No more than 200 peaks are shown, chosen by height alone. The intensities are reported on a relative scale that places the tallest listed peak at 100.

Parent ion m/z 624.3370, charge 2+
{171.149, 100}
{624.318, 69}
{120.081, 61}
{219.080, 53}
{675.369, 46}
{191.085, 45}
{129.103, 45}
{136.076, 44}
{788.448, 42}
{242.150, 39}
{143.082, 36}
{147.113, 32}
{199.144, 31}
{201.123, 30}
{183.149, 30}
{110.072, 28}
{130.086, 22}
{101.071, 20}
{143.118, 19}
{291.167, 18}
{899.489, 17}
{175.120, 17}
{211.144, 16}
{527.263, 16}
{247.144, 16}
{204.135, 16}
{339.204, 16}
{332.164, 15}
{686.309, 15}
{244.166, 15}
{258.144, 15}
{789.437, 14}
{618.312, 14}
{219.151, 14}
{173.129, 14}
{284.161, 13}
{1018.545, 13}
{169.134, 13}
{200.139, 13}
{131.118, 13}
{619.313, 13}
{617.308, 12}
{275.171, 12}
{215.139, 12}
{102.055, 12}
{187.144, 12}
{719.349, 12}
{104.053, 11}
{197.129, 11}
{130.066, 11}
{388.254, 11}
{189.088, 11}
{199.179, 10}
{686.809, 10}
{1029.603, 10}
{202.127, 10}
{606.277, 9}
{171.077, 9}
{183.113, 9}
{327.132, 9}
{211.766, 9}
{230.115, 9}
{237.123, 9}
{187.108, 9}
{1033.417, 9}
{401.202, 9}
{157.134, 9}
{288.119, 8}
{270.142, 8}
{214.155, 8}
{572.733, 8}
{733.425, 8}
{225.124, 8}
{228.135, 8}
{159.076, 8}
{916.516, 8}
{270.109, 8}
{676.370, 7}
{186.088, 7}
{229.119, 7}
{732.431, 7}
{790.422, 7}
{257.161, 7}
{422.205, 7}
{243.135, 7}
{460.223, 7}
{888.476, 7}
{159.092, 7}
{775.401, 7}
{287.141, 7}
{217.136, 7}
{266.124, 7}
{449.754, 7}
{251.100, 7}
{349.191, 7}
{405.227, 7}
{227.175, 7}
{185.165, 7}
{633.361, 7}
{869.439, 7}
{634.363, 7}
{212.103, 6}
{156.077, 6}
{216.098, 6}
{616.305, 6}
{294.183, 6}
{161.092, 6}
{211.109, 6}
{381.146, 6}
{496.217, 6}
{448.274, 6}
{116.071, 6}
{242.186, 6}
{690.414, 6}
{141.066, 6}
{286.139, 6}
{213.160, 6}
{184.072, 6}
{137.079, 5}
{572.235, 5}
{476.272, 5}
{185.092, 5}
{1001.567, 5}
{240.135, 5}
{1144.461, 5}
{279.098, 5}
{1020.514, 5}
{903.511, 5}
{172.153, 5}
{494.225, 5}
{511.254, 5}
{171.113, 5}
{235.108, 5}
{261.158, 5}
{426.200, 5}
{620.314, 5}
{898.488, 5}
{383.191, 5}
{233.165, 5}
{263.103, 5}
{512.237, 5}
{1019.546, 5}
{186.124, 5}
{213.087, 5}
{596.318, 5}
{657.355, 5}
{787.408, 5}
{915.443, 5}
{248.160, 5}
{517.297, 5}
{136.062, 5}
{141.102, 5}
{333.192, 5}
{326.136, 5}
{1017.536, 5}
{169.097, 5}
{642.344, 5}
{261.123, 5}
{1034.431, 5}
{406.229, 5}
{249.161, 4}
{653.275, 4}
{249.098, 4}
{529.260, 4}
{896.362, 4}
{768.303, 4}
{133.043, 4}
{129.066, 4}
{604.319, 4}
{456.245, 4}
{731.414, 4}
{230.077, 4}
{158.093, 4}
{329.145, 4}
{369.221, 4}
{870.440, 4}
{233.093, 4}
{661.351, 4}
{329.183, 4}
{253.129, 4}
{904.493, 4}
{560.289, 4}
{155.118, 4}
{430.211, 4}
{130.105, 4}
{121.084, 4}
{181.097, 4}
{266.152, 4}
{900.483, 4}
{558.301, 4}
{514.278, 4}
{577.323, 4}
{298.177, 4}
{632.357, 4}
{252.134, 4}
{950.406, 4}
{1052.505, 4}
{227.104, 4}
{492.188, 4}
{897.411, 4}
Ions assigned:
y1: 147.113
y2: 275.171
y3: 388.254
y4: 517.297
y6: 675.369
y7: 788.448
y8: 916.516
y9: 1029.603
b2: 219.080
b3: 332.164
b4: 460.223
y1-H2O: 129.103
y1-NH3: 130.086
y2-H2O: 257.161
y2-NH3: 258.144
y6-H2O: 657.355
y6-H2O 2+: 329.183
y8-NH3: 899.489
y8-H2O 2+: 449.754
a2: 191.085
internal GTE-H2O: 270.109
internal GTE: 288.119
internal IGTE: 401.202
Imm-Q: 101.071
Imm-E: 102.055
Imm-M: 104.053
y1-H2O isotope: 130.105
y6 isotope: 676.370
Call: SMLQIGTELQK (secure, 99%)
Modified residues: none
Monoisotopic mass: 1246.6591 Da
Precursor error: +0.3 ppm
Explained intensity: 23%
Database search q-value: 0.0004
Species: Saccharomyces cerevisiae
Observed mass: 1246.659 Da

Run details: This one is from Saccharomyces cerevisiae. The sample: material: affinity-purified protein complexes from cell lysate; medium: YPD rich medium; time: grown to OD600 1.0; extract: anti-FLAG or IgG bead affinity purification, on-bead trypsin digest. The peptides come from proteins digested with trypsin. The instrument in this experiment was Q Exactive HF; ions were fragmented by HCD.